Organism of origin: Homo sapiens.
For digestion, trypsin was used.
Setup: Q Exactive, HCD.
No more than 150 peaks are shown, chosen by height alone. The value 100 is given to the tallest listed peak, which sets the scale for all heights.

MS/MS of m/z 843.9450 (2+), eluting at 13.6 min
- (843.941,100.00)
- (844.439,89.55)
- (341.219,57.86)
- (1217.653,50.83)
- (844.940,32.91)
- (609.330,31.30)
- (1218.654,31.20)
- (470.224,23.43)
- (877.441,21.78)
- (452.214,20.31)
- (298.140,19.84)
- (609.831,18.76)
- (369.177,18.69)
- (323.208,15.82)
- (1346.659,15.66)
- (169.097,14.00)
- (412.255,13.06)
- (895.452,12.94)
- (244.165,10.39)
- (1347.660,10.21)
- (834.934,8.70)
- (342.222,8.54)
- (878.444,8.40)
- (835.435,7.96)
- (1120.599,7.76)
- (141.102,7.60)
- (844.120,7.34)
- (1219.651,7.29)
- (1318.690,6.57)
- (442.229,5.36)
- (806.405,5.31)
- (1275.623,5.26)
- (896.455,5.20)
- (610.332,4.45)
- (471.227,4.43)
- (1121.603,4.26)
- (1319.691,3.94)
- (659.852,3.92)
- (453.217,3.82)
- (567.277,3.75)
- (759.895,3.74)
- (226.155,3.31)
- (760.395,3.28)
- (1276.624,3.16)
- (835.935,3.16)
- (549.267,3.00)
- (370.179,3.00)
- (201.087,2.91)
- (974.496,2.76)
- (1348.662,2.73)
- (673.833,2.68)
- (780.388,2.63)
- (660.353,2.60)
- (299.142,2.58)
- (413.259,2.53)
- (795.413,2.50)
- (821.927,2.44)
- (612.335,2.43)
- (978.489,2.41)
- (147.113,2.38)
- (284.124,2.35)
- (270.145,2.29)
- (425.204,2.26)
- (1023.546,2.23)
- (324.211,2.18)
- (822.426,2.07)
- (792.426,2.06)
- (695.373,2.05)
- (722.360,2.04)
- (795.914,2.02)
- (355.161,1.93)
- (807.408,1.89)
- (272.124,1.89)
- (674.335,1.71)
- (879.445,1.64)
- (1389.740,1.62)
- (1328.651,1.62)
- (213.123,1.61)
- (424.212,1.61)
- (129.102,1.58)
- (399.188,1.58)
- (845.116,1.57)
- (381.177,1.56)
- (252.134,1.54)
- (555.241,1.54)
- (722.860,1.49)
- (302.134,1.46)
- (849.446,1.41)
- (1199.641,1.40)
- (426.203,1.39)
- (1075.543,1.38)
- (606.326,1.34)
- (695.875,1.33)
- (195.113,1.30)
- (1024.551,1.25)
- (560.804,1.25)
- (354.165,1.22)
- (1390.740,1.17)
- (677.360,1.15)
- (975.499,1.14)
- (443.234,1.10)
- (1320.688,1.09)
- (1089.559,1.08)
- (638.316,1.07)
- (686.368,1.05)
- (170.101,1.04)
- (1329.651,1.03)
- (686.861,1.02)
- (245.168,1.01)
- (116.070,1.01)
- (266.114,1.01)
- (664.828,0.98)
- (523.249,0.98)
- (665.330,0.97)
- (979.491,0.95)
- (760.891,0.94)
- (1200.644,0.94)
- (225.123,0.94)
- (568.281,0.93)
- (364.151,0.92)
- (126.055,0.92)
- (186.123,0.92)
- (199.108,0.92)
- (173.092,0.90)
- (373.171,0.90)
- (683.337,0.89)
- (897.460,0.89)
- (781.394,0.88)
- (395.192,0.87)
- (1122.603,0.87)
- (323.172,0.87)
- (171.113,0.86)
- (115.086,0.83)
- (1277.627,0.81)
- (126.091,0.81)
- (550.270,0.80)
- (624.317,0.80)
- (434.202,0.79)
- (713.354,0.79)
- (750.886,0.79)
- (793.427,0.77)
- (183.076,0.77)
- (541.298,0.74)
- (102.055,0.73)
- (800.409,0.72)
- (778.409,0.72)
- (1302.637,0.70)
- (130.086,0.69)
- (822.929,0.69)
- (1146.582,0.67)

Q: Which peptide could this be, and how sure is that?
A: PAEATPPKPGEAEAPPK
How sure: highly likely, 90%

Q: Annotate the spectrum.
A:
102.055  immonium E
129.102  y1-H2O
130.086  y1-NH3
141.102  a2
147.113  y1
169.097  b2
170.101  b2 13C
171.113  internal TP-CO
173.092  internal AT
183.076  internal AE-H2O
195.113  internal PP
199.108  internal TP
201.087  internal AE
226.155  y2-H2O
244.165  y2
245.168  y2 13C
266.114  internal PGE-H2O
270.145  a3
272.124  internal AEA
284.124  internal PGE
298.140  b3
299.142  b3 13C
302.134  internal EAT
323.208  y3-H2O
324.211  y3-H2O 13C
341.219  y3
342.222  y3 13C
355.161  internal PGEA
369.177  b4
370.179  b4 13C
373.171  internal AEAT
395.192  internal EAPP
399.188  internal EATP
412.255  y4
413.259  y4 13C
442.229  a5
443.234  a5 13C
452.214  b5-H2O
453.217  b5-H2O 13C
470.224  b5
471.227  b5 13C
541.298  y5
549.267  b6-H2O
550.270  b6-H2O 13C
555.241  internal PGEAEA
560.804  y11++
567.277  b6
568.281  b6 13C
606.326  internal PPKPGE
609.330  y12++
609.831  y12++ 13C
610.332  y12++ 13C2
612.335  y6
638.316  b13++
659.852  y13++
660.353  y13++ 13C
664.828  b14-H2O++
665.330  b14-H2O++ 13C
673.833  b14++
674.335  b14++ 13C
686.368  y14-H2O++
686.861  y14-NH3++
695.373  y14++
695.875  y14++ 13C
713.354  b15-H2O++
722.360  b15++
722.860  b15++ 13C
750.886  y15-H2O++
759.895  y15++
760.395  y15++ 13C
760.891  y15++ 13C2
780.388  y8-H2O
781.394  y8-H2O 13C
792.426  b8
793.427  b8 13C
795.413  y16++
795.914  y16++ 13C
834.934  precursor-H2O++
835.435  precursor-H2O++ 13C
835.935  precursor-H2O++ 13C2
843.941  precursor++
844.439  precursor++ 13C
844.940  precursor++ 13C2
877.441  y9-H2O
878.444  y9-H2O 13C
879.445  y9-H2O 13C2
895.452  y9
896.455  y9 13C
897.460  y9 13C2
1023.546  y10
1024.551  y10 13C
1075.543  b11
1120.599  y11
1121.603  y11 13C
1122.603  y11 13C2
1146.582  b12
1199.641  y12-H2O
1200.644  y12-H2O 13C
1217.653  y12
1218.654  y12 13C
1219.651  y12 13C2
1275.623  b13
1276.624  b13 13C
1277.627  b13 13C2
1318.690  y13
1319.691  y13 13C
1320.688  y13 13C2
1328.651  b14-H2O
1329.651  b14-H2O 13C
1346.659  b14
1347.660  b14 13C
1348.662  b14 13C2
1389.740  y14
1390.740  y14 13C

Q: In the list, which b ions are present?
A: b2, b3, b4, b5, b6, b8, b11, b12, b13, b14 and b15.

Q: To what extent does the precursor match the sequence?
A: The computed m/z is 843.9385; the error is therefore +7.7 ppm.